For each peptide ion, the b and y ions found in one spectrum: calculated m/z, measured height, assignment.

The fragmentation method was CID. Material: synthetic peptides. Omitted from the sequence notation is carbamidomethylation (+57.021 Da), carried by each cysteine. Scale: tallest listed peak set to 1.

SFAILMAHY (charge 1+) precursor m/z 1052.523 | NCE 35
319.140 / 0.09 y2+
390.177 / 0.09 y3+
419.229 / 0.04 b4+
521.218 / 0.15 y4+
532.313 / 0.12 b5+
634.302 / 0.16 y5+
663.353 / 0.10 b6+
734.391 / 0.19 b7+
747.386 / 0.11 y6+
818.423 / 0.07 y7+
871.449 / 1.00 b8+
965.491 / 0.02 y8+

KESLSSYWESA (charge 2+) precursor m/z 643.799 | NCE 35
258.145 / 0.05 b2+
306.130 / 0.08 y3+
316.666 / 0.14 b6++
345.177 / 0.04 b3+
458.261 / 0.24 b4+
491.237 / 0.05 b8++
492.209 / 0.30 y4+
545.293 / 0.25 b5+
555.759 / 0.30 b9++
599.275 / 0.63 b10++
632.325 / 0.17 b6+
655.272 / 0.06 y5+
742.304 / 0.15 y6+
795.388 / 0.62 b7+
829.336 / 0.19 y7+
942.420 / 0.04 y8+
981.468 / 0.49 b8+
1029.452 / 0.05 y9+
1110.510 / 1.00 b9+
1197.542 / 0.01 b10+

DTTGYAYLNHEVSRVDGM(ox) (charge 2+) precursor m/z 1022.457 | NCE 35
437.170 / 0.01 y4+
538.214 / 0.03 b5+
593.271 / 0.03 y5+
609.251 / 0.05 b6+
680.303 / 0.10 y6+
718.335 / 0.06 y12++
753.854 / 0.06 y13++
772.315 / 0.05 b7+
779.372 / 0.09 y7+
804.376 / 0.11 b14++
835.386 / 0.06 y14++
853.910 / 0.22 b15++
863.896 / 0.07 y15++
885.399 / 0.06 b8+
908.414 / 0.12 y8+
911.424 / 1.00 b16++
914.420 / 0.12 y16++
939.935 / 0.18 b17++
964.944 / 0.37 y17++
999.442 / 0.02 b9+
1045.473 / 0.12 y9+
1136.501 / 0.06 b10+
1159.516 / 0.19 y10+
1265.543 / 0.09 b11+
1272.600 / 0.13 y11+
1364.612 / 0.10 b12+
1435.663 / 0.10 y12+
1451.644 / 0.01 b13+
1506.701 / 0.06 y13+
1607.745 / 0.01 b14+

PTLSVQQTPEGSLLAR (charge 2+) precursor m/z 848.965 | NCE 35
246.156 / 0.04 y2+
312.192 / 0.05 b3+
359.240 / 0.11 y3+
399.224 / 0.13 b4+
472.324 / 0.12 y4+
498.292 / 0.15 b5+
536.293 / 0.04 y10++
559.356 / 0.13 y5+
600.323 / 0.08 y11++
616.378 / 0.36 y6+
626.351 / 0.21 b6+
649.857 / 0.05 y12++
693.373 / 0.08 y13++
745.420 / 0.20 y7+
749.915 / 0.20 y14++
754.409 / 0.33 b7+
800.439 / 0.12 y15++
842.473 / 0.93 y8+
855.457 / 0.05 b8+
943.521 / 1.00 y9+
952.510 / 0.12 b9+
1071.579 / 0.72 y10+
1081.552 / 0.15 b10+
1138.574 / 0.05 b11+
1199.638 / 0.83 y11+
1225.606 / 0.07 b12+
1298.706 / 0.21 y12+
1338.690 / 0.07 b13+
1385.738 / 0.27 y13+
1451.774 / 0.11 b14+
1498.822 / 0.03 y14+
1522.811 / 0.07 b15+

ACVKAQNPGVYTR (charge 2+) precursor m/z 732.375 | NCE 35
232.075 / 0.10 b2+
276.167 / 0.04 y2+
331.143 / 0.12 b3+
403.711 / 0.01 y7++
439.230 / 0.24 y3+
459.238 / 0.06 b4+
463.729 / 0.02 b9++
503.259 / 0.01 y9++
513.263 / 0.04 b10++
530.276 / 0.17 b5+
538.298 / 0.04 y4+
567.307 / 0.45 y10++
595.320 / 0.06 y5+
616.841 / 0.35 y11++
658.334 / 0.15 b6+
692.373 / 0.81 y6+
696.856 / 0.09 y12++
772.377 / 0.22 b7+
806.416 / 0.40 y7+
869.430 / 0.02 b8+
926.451 / 0.01 b9+
934.474 / 0.50 y8+
1005.511 / 1.00 y9+
1025.520 / 0.13 b10+
1133.606 / 0.19 y10+
1188.583 / 0.04 b11+
1232.675 / 0.07 y11+
1289.631 / 0.03 b12+

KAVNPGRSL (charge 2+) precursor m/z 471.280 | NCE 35
200.139 / 0.07 b2+
219.134 / 0.02 y2+
265.158 / 0.02 y5++
299.208 / 0.13 b3+
322.180 / 0.01 y6++
362.217 / 0.08 b7++
371.714 / 0.01 y7++
405.733 / 0.08 b8++
407.233 / 0.02 y8++
413.251 / 0.07 b4+
432.257 / 0.06 y4+
529.309 / 1.00 y5+
643.352 / 0.62 y6+
742.421 / 0.62 y7+
813.458 / 0.64 y8+

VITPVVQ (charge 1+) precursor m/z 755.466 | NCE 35
246.145 / 0.06 y2+
314.207 / 0.03 b3+
411.260 / 0.01 b4+
442.266 / 1.00 y4+
510.329 / 0.16 b5+
543.314 / 0.33 y5+
609.397 / 0.80 b6+

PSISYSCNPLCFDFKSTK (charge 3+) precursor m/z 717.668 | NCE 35
298.176 / 0.06 b3+
305.682 / 0.04 y5++
335.193 / 0.06 y3+
363.195 / 0.04 y6++
385.208 / 0.06 b4+
436.729 / 0.04 y7++
516.745 / 0.08 y8++
548.271 / 0.12 b5+
573.287 / 0.04 y9++
610.356 / 0.12 y5+
621.813 / 0.14 y10++
635.304 / 0.08 b6+
678.834 / 0.14 y11++
725.383 / 0.04 y6+
758.850 / 0.08 y12++
795.334 / 0.10 b7+
802.366 / 0.37 y13++
872.451 / 0.14 y7+
883.897 / 0.37 y14++
908.905 / 0.10 b15++
909.377 / 0.27 b8+
927.413 / 1.00 y15++
952.421 / 0.04 b16++
983.956 / 0.84 y16++
1002.945 / 0.06 b17++
1027.472 / 0.49 y17++
1032.482 / 0.27 y8+
1119.514 / 0.04 b10+
1242.619 / 0.04 y10+

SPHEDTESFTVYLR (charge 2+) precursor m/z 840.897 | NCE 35
451.194 / 0.02 b4+
748.854 / 1.00 y12++
797.381 / 0.02 y13++
798.451 / 0.01 y6+
885.483 / 0.02 y7+
1115.573 / 0.02 y9+
1230.527 / 0.04 b11+
1359.643 / 0.02 y11+